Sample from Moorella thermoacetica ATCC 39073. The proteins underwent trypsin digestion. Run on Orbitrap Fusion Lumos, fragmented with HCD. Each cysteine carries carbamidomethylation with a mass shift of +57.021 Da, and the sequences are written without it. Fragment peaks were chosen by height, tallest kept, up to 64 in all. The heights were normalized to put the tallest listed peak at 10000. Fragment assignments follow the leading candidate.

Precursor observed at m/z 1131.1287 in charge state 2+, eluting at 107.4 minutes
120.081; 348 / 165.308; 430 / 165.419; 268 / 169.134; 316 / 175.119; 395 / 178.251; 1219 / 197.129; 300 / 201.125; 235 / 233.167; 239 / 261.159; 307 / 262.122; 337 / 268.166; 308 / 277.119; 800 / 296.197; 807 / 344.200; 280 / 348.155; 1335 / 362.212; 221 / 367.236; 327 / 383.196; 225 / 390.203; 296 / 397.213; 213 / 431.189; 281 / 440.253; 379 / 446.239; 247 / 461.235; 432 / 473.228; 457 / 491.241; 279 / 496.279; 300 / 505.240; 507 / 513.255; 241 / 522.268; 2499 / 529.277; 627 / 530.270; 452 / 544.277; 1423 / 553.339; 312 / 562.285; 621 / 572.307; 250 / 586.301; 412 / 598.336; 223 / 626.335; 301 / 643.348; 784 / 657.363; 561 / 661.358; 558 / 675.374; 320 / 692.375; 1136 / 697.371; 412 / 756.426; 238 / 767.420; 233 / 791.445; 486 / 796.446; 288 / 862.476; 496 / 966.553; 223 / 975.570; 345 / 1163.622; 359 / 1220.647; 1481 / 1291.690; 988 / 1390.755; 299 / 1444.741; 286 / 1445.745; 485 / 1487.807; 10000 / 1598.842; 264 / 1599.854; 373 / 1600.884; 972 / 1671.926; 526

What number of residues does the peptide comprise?
Number of residues: 22.

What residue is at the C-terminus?
Arginine [R].

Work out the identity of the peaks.
120.08 [imm F] | 169.13 [int(PV-28)] | 175.12 [y1] | 197.13 [int(PV)] | 201.13 [b2] | 233.17 [int(IF-28)] | 261.16 [int(IF)] | 268.17 [int(PVA)] | 277.12 [int(FE)] | 296.20 [b3-18] | 348.16 [int(FEA)] | 367.24 [int(VGIP)] | 390.20 [int(IFE)] | 505.24 [y4-17] | 522.27 [y4] | 572.31 [b5-18] | 643.35 [b6-18] | 661.36 [b6] | 692.38 [y6] | 756.43 [b7-18] | 791.45 [y7] | 862.48 [y8] | 975.57 [y9] | 1163.62 [y11] | 1220.65 [y12] | 1291.69 [y13] | 1390.76 [y14] | 1487.81 [y15] | 1600.88 [y16] | 1671.93 [y17]

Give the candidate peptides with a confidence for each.
- VTIFEALPVAGGMLAVGIPSYR (confidence 99%)